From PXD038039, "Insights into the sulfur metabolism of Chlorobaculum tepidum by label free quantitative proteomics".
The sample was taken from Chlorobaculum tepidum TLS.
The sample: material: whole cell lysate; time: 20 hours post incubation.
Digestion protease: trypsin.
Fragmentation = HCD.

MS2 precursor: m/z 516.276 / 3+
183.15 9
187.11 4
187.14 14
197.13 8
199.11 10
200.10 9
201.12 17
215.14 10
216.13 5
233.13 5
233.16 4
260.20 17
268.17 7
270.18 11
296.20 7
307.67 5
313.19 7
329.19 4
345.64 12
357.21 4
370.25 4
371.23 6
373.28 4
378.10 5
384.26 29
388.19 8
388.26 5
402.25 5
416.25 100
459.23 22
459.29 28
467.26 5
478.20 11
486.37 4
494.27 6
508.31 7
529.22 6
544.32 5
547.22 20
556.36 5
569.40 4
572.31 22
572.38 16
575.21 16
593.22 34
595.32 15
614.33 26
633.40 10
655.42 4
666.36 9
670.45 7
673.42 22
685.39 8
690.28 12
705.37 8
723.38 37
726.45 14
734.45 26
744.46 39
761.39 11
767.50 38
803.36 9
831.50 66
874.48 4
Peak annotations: 260.20 is y2, 388.26 is y3, 459.29 is y4, 572.38 is y5, 673.42 is y6, 744.46 is y7, 216.13 is b2, 478.20 is b4, 593.22 is b5, 690.28 is b6, 345.64 is b6^2+, 803.36 is b7, 370.25 is y3-H2O, 371.23 is y3-NH3, 726.45 is y7-H2O, 199.11 is b2-NH3, 529.22 is b5-CH4SO, 575.21 is b5-H2O, 313.19 is int IAQ, 357.21 is int ATIA, 378.10 is int M(+15.99)DD
Suggested sequence: SKM(+15.99)DDPIATIAQLK - confident
Modified residues: oxidation on M3
Calculated monoisotopic mass: 1545.8072 Da
Explained intensity: 31%
Cleavages seen: 10 of 13
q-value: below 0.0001
Apparently also in the isolation window: SIPTM(+15.99)LIIK, charge 2, m/z 516.31; its peaks: 201.12 is b2, 373.28 is y3, 486.37 is y4, 633.40 is y5, 734.45 is y6, 831.50 is y7